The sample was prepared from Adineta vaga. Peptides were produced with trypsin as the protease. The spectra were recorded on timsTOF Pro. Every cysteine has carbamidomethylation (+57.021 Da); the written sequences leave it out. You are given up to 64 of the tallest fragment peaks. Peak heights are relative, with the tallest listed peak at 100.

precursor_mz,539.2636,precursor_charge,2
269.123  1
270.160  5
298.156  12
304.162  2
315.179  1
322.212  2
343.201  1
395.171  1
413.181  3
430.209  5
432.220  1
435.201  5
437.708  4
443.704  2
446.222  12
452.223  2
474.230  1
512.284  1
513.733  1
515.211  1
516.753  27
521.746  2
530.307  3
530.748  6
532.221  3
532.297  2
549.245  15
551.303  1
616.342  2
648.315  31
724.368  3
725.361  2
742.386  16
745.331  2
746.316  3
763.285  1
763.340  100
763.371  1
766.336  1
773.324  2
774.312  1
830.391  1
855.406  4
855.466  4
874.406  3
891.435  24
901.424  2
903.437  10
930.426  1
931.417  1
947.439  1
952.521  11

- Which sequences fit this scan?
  {"WKDVNMER": "99%"}

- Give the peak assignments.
  304.162 is y2 +ER | 435.201 is y3 +M | 549.245 is y4 +N | 648.315 is y5 +V | 763.340 is y6 +D | 891.435 is y7 +K | 446.222 is y7++ | 315.179 is b2 +WK | 430.209 is b3 +D | 532.221 is y4-NH3 | 745.331 is y6-H2O | 746.316 is y6-NH3 | 874.406 is y7-NH3 | 437.708 is y7-NH3++ | 298.156 is b2-NH3 | 413.181 is b3-NH3 | 530.748 is p-NH3++

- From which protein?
  Electron transfer flavoprotein-ubiquinone oxidoreductase (XAT740_LOCUS33415, A0A815JVQ5, Adineta ricciae), residues 55 to 62 (other genes whose proteins hold it: 13).